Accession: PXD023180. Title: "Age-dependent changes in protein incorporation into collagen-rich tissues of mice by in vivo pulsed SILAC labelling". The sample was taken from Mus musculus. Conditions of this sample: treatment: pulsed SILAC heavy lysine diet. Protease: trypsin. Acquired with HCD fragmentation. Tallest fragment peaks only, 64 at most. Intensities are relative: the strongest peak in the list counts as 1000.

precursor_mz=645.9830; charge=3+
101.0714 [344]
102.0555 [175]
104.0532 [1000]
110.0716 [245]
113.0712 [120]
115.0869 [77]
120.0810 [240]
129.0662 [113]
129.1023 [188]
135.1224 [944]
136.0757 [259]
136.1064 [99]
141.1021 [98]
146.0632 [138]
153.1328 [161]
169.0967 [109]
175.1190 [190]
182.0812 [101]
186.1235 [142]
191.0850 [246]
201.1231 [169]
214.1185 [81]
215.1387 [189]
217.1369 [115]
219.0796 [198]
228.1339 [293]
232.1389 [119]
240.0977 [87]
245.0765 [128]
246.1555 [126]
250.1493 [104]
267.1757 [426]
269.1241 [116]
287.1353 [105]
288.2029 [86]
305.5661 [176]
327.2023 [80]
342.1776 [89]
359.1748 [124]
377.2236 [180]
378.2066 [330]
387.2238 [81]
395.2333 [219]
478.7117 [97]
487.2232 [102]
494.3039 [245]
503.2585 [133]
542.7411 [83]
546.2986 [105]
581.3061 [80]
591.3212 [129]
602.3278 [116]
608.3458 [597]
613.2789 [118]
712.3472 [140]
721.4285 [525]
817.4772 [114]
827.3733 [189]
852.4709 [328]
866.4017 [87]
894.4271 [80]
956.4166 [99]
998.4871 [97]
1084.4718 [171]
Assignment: MSMK[+6.0201]EVDEQMLNVQNK[+6.0201]
Confidence in the match: firm, 99%
PTMs: a heavy SILAC label on K4 and a heavy SILAC label on K16
Chemical formula: C66[13C]12H134N22O28S3
Calculated monoisotopic mass: 1934.9303 Da
Intensity explained: 66%
Cleavages seen: 12 of 15
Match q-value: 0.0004
Observed mass: 1934.927 Da
Residues whose order the peaks leave open: M1-S2, M3-E5
Interpreted peaks: 104.0532 (imm M), 135.1224 (y1-H2O), 608.3458 (y5), 721.4285 (y6), 267.1757 (y2), 101.0714 (imm Q), 378.2066 (y3-NH3), 852.4709 (y7), 228.1339 (LN internal), 191.0850 (a2), 494.3039 (y4), 395.2333 (y3), 219.0796 (b2), 827.3733 (b7), 377.2236 (y3-H2O), 102.0555 (imm E), 1084.4718 (b9), 153.1328 (y1), 186.1235 (NV-CO internal), 712.3472 (b6), 591.3212 (y5-NH3), 245.0765 (DE internal), 359.1748 (MLN internal), 613.2789 (b5), 250.1493 (y2-NH3), 956.4166 (b8), 136.1064 (y1-NH3), 478.7117 (b8(2+)), 342.1776 (NVQ internal), 542.7411 (b9(2+)), 214.1185 (NV internal), 327.2023 (LNV internal)